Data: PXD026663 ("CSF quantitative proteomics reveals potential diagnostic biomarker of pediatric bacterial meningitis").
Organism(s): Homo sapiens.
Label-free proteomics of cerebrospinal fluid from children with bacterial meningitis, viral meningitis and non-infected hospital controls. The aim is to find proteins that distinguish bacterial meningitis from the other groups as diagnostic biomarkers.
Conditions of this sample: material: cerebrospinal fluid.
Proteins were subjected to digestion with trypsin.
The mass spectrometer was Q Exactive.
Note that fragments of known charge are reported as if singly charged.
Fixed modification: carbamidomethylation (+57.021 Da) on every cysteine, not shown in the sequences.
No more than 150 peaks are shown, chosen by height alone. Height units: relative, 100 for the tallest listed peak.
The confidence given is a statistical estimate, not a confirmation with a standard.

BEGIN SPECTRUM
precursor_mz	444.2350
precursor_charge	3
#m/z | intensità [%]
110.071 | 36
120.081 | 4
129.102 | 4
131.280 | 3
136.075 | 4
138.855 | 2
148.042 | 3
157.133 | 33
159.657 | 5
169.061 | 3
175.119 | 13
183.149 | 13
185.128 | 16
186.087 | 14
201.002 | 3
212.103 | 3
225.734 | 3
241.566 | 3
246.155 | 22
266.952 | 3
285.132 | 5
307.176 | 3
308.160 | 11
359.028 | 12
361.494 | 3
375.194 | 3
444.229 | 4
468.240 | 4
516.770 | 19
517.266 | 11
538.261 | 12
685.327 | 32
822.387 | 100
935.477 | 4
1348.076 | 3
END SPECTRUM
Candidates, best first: {"LANPLHFYEAR": 0.99}
Mods: none
Monoisotopic mass: 1329.6830 Da
Precursor error: +0.2 ppm
Backbone bonds with an ion: 9 of 10
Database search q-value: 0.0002
Source protein: Nidogen-2 (NID2, Q14112)
Position in protein: 61-71
Order taken from the database: L1-A2
Annotated peaks: 175.119 = y1+, 246.155 = y2+, 375.194 = y3+, 538.261 = y4+, 685.327 = y5+, 822.387 = y6+, 935.477 = y7+, 468.240 = y7++, 516.770 = y8++, 185.128 = b2+, 157.133 = a2+, 186.087 = internal AN, 212.103 = internal NP, 285.132 = internal HF, 110.071 = imm(H), 120.081 = imm(F), 136.075 = imm(Y)